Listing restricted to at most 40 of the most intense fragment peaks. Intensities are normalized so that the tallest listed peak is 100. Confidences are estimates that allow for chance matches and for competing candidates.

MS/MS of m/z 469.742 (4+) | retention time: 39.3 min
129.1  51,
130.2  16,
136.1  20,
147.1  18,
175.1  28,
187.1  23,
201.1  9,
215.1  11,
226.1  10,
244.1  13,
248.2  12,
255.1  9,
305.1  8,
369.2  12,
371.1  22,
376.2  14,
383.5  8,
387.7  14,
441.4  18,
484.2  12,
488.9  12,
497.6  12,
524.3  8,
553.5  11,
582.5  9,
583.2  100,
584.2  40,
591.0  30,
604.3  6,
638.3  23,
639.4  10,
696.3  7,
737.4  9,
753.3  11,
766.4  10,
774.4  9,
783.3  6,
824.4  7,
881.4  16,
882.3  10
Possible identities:
1) (+42.01)-GDRPDLGEIDKFDKTK, 0.99
Modified residues: acetylation on the N-terminus
Chemical formula: C81H130N22O29
Calculated monoisotopic mass: 1874.9374 Da
Explained intensity: 62%
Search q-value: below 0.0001
From protein: Thymosin beta (LOC108706821, A0A1L8HMZ9)
Marked peaks: y1 (147.1) | y2 (248.2) | y3 (376.2) | y5 (638.3) | y6 (766.4) | y7 (881.4) | y10 2+ (591.0) | b2 (215.1) | b3 (371.1) | b5 (583.2) | b6 (696.3) | b7 (753.3) | y1-H2O (129.1) | a2 (187.1) | y7 2+ or b8 2+ (441.4) | b5 isotope (584.2) | y5 isotope (639.4)

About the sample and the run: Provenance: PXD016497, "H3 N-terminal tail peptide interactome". Source organism: Xenopus laevis. Recorded for this sample: material: egg extract; extract: biotinylated H3.3 N-terminal tail peptide pull-down, streptavidin beads. The protease here was trypsin. Spectra were acquired by HCD fragmentation; the instrument was Orbitrap Fusion. Fragments were measured at unit resolution, so match them within 0.5 m/z.